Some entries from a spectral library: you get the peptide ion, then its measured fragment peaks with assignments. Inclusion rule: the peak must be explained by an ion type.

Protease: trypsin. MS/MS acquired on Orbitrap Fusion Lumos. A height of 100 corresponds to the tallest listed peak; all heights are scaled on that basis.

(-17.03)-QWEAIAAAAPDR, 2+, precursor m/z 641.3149
157.134	4	int(AI-CO)
175.119	23	y1
185.129	3	int(AI)
213.087	3	int(PD)
214.118	2	int(AAA)
270.124	9	a2
280.108	3	b2-H2O
298.119	36	b2
370.173	15	y3-NH3
387.199	17	y3
399.167	6	a3
427.162	69	b3
441.210	5	y4-NH3
458.236	23	y4
480.187	2	b4-H2O
498.199	50	b4
529.274	28	y5
582.302	3	y6-H2O
600.312	45	y6
611.284	18	b5
671.349	100	y7
682.321	11	b6
784.429	24	y8
855.468	11	y9
Probability correct: 99%

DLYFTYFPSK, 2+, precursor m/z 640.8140
120.081	9	imm F
129.102	3	y1-H2O
130.086	2	y1-NH3
136.076	76	imm Y
147.113	7	y1
157.097	1	int(PS-CO)
185.092	4	int(PS)
201.123	84	a2
221.128	1	int(FT-CO)
229.118	30	b2
231.113	3	int(FT-H2O)
234.145	14	y2
237.123	4	int(TY-CO)
249.124	4	int(FT)
249.160	2	int(LY-CO)
265.119	7	int(TY)
277.156	1	int(LY)
283.144	22	int(YF-CO)
311.139	10	int(YF)
313.187	10	y3-H2O
331.198	100	y3
332.160	2	int(FPS)
392.182	8	b3
394.176	22	int(YFT-H2O)
412.187	16	int(YFT)
460.256	4	y4-H2O
478.266	33	y4
509.238	2	int(TYFP)
559.253	3	int(FTYF)
575.252	2	int(YFTY)
622.287	1	b5-H2O
724.366	2	y6-H2O
742.378	41	y6
871.434	10	y7-H2O
889.445	47	y7
1034.495	5	y8-H2O
1052.508	22	y8
Probability correct: 99%